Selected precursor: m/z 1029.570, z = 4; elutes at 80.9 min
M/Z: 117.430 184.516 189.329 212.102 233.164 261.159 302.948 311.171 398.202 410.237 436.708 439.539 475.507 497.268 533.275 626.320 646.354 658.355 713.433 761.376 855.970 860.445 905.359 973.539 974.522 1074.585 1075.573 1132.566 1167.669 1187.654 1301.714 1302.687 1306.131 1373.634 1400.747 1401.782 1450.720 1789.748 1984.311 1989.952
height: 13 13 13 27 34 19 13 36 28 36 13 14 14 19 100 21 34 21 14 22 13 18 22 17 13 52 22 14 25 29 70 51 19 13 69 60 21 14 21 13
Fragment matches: 533.275 is y5 | 646.354 is y6 | 761.376 is y7 | 860.445 is y8 | 973.539 is y9 | 1074.585 is y10 | 1187.654 is y11 | 1301.714 is y12 | 1400.747 is y13 | 855.970 is y16++ | 436.708 is b8++ | 626.320 is b6-H2O | 311.171 is int(PNV) | 398.202 is int(SPNV) | 410.237 is int(PNVV)
Candidate: TERISGNNKGVSPEPIHLKIFSPNVVNLTLVDLPGMTK (fairly confident)
Mods: none
Chemical formula: C183H304N50O55S
Intensity explained: 52%
Bonds covered: 11 of 37
Protein match: Dynamin-1-like protein (DNM1L, O00429)
Protein positions: 115-152
Residues whose order the peaks leave open: T1-N8, K9-S22, P23-V25, P34-K38

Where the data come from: The analysed material came from Homo sapiens. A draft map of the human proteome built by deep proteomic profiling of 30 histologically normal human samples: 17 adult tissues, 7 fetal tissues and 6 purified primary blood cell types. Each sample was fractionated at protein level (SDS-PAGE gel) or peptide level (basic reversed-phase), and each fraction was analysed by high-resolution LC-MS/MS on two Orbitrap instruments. Sample conditions: clinical group: histologically normal; time: adult; material: spinal cord; extract: basic reversed-phase peptide fractionation; method: basic reversed-phase fractionation, LTQ Orbitrap Elite; fraction: 17. MS2 fragmentation method: HCD.